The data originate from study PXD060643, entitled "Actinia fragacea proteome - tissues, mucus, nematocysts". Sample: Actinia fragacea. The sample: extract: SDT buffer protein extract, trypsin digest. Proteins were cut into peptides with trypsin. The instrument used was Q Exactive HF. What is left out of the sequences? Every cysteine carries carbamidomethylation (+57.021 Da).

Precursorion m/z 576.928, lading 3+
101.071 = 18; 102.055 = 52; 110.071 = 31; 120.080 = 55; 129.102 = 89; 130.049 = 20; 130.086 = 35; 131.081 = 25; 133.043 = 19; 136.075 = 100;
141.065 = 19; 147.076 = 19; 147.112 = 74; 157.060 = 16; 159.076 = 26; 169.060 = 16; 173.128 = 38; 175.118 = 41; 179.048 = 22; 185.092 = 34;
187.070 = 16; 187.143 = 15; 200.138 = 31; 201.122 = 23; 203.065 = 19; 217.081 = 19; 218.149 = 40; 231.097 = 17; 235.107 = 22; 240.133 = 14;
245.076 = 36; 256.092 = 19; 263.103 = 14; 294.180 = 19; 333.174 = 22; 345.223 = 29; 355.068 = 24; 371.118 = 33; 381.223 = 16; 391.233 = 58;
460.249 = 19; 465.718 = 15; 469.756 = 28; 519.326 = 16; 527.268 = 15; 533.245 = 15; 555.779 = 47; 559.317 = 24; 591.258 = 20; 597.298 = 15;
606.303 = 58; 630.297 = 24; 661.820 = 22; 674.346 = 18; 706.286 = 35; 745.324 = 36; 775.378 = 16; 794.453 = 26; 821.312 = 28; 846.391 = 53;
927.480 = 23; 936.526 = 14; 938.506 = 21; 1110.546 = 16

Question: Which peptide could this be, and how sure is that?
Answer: EGSDETGDGSFQKPFK
Match probability: 99%
Alternatives: -

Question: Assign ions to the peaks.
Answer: 147.112 (y1), 294.180 (y2), 391.233 (y3), 519.326 (y4), 794.453 (y6), 938.506 (y8), 469.756 (y8++), 527.268 (y9++), 1110.546 (y10), 555.779 (y10++), 606.303 (y11++), 187.070 (b2), 129.102 (y1-H2O), 130.086 (y1-NH3), 597.298 (y11-H2O++), 661.820 (y12-H2O++), 169.060 (b2-H2O), 256.092 (b3-H2O), 371.118 (b4-H2O), 102.055 (a1), 159.076 (a2), 101.071 (imm Q), 120.080 (imm F)

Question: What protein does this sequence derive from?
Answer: Asparagine--tRNA ligase, cytoplasmic (LOC116293898, A0A6P8HQ84, Actinia tenebrosa), residues 73 to 88.

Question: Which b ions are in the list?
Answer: b2.

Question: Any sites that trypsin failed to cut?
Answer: No site was missed.

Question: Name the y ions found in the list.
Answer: y1, y2, y3, y4, y6, y8, y9, y10 and y11.